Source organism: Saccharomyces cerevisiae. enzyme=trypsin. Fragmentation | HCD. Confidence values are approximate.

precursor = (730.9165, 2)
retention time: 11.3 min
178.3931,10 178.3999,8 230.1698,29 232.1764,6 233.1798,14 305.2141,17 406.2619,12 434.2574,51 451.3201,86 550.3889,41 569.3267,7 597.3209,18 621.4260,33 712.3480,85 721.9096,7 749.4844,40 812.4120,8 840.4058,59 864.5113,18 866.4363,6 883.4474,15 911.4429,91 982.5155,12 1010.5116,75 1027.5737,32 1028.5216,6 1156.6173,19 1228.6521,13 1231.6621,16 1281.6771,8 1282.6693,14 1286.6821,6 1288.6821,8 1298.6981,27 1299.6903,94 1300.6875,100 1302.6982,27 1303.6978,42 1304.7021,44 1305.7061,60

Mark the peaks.
b5	911.4429
y1	451.3201
b3	712.3480
b6	1010.5116
b4	840.4058
b1	434.2574
y2	550.3889
y4	749.4844
y3	621.4260
y6	1027.5737
b2	597.3209
y5	864.5113
tag ion	305.2141
a5	883.4474
a1	406.2619
a6	982.5155
a4	812.4120
precursor-H2O^2	721.9096
a2	569.3267

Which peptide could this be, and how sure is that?
[+304.2071]-EYDQAVK[+304.2071]
Certainty: very high
Competing matches: none close

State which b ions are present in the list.
b1, b2, b3, b4, b5 and b6.

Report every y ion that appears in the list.
y1, y2, y3, y4, y5 and y6.